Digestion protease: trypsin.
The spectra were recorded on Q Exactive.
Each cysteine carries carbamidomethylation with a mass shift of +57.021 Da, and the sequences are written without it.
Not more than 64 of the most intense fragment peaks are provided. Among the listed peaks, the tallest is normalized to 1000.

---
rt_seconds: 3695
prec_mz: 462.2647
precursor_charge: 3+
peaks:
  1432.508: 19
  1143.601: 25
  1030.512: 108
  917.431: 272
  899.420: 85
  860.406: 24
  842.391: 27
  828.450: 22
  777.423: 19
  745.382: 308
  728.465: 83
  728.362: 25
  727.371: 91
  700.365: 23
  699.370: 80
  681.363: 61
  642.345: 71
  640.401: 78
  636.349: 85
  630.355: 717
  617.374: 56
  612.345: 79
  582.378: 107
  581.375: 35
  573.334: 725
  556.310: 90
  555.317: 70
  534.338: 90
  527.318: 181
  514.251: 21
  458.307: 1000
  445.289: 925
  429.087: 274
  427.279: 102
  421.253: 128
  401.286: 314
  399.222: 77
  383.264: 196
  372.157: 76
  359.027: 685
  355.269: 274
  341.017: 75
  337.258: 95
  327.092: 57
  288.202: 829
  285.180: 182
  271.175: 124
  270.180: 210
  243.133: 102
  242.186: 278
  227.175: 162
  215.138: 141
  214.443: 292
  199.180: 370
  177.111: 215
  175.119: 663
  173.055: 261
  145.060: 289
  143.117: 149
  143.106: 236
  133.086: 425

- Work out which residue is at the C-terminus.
  R = arginine.

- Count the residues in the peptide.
  Residue count: 13.

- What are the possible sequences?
  IKLIGDDGN[+0.9840]GLLR (prob. 99%)

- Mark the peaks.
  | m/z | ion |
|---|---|
| 145.060 | internal GD-CO |
| 173.055 | internal GD |
| 175.119 | y1 |
| 199.180 | internal LI-CO |
| 227.175 | internal LI |
| 242.186 | b2 |
| 271.175 | y2-NH3 |
| 288.202 | y2 |
| 337.258 | b3-H2O |
| 355.269 | b3 |
| 399.222 | internal LIGD |
| 401.286 | y3 |
| 458.307 | y4 |
| 556.310 | y5-NH3 |
| 573.334 | y5 |
| 630.355 | y6 |
| 636.349 | y12++ |
| 640.401 | b6 |
| 727.371 | y7-H2O |
| 728.362 | y7-NH3 |
| 745.382 | y7 |
| 842.391 | y8-H2O |
| 860.406 | y8 |
| 899.420 | y9-H2O |
| 917.431 | y9 |
| 1030.512 | y10 |
| 1143.601 | y11 |

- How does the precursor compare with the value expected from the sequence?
  The m/z should be 462.2647 in theory, so the error is +0.1 ppm.

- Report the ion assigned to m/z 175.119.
  m/z 175.119 is labelled y1, which refers to the last residue (R), charge 1+.